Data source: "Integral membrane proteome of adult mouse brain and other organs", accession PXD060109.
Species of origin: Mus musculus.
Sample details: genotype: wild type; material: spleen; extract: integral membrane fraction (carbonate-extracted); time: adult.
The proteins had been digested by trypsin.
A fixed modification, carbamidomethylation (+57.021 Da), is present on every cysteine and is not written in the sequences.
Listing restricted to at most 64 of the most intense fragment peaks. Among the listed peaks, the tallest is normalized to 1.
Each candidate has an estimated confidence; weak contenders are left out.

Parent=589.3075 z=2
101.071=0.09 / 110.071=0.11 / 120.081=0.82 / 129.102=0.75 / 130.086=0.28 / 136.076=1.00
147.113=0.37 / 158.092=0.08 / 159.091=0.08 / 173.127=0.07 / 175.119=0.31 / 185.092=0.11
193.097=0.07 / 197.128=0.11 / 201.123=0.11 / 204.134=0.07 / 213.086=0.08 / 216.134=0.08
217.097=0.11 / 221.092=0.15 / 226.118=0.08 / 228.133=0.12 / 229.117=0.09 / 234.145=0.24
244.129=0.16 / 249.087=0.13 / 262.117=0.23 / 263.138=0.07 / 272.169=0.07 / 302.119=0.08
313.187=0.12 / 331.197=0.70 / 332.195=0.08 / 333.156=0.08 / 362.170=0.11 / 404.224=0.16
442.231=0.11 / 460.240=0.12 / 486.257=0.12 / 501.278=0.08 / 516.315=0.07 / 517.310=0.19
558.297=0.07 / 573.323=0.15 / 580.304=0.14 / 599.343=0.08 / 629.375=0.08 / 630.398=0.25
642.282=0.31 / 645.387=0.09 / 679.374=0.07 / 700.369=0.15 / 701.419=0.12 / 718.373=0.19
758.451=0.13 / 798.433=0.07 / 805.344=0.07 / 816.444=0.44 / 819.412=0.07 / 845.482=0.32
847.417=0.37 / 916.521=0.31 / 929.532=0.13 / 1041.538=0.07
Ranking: {"[Formyl]-GYLDKLEPSK": "90%"}
Calculated monoisotopic mass: 1176.6027 Da
Mass error: -1.9 ppm
Matched intensity: 56%
Protein: ATP synthase F(1) complex subunit alpha, mitochondrial (Atp5f1a, Q03265)
Position in protein: 494-503
Species: Mus musculus
Precursor neutral mass: 1176.600 Da
Order not shown by the fragments: G1-Y2
Explained peaks: 136.076 -> imm. Y, 129.102 -> y1-H2O, 331.197 -> y3, 816.444 -> y7, 847.417 -> b7, 147.113 -> y1, 130.086 -> y1-NH3, 234.145 -> y2, 718.373 -> b6, 244.129 -> int DK, 573.323 -> y5, 221.092 -> a2, 700.369 -> b6-H2O, 580.304 -> p-H2O(2+), 929.532 -> y8, 249.087 -> b2, 313.187 -> y3-H2O, 460.240 -> y4, 701.419 -> y6, 486.257 -> int DKLE, 362.170 -> b3, 201.123 -> int LD-CO, 185.092 -> int PS, 442.231 -> y4-H2O, 229.117 -> int LD, 216.134 -> y2-H2O, 798.433 -> y7-H2O